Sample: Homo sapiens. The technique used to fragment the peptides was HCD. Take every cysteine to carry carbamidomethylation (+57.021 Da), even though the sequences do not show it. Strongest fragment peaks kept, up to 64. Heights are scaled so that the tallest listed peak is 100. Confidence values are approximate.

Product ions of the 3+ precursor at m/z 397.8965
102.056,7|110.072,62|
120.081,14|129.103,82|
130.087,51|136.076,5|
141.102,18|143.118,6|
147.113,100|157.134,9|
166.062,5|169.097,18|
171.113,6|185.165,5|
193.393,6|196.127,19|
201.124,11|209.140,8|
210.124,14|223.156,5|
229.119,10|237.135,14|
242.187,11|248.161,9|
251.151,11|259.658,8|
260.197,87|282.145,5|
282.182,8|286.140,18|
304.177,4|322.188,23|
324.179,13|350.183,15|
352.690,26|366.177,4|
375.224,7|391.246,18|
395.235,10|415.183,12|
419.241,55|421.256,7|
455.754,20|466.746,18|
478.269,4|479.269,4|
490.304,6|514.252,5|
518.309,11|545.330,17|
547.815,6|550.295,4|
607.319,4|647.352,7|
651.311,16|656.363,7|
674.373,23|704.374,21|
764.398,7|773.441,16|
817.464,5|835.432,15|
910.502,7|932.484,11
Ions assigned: y1 +K (147.113), y2 +I (260.197), y3 +D (375.224), y5 +GL (545.330), y6 +E (674.373), y7 +V (773.441), y8 +H (910.502), y8^2 (455.754), y10^2 +AI (547.815), b2 +PA (169.097), b3 +I (282.182), b4 +H (419.241), b4^2 (210.124), b5 +V (518.309), b5^2 (259.658), b6 +E (647.352), b6^2 (324.179), b7 +G (704.374), b7^2 (352.690), b8 +L (817.464), b9 +D (932.484), b9^2 (466.746), y1-H2O (129.103), y1-NH3 (130.087), y2-H2O (242.187), y6-H2O (656.363), a2 (141.102), a4 (391.246), int(GL-CO) (143.118), int(GL) (171.113), int(VE-CO) (201.124), int(HV-CO) (209.140), int(IH-CO) (223.156), int(VE) (229.119), int(HV) (237.135), int(IH) (251.151), int(VEG) (286.140), int(AIH) (322.188), int(HVE) (366.177), int(EGLD) (415.183), int(AIHV) (421.256), immonium E (102.056), immonium H (110.072)
What it could be:
1. PAIHVEGLDIK (99%)
PTMs: none
Theoretical neutral mass: 1190.6659 Da
Matched intensity: 84%
Protein: Neuroblast differentiation-associated protein AHNAK (AHNAK, Q09666)
Location: 5127-5137
Taxon: Homo sapiens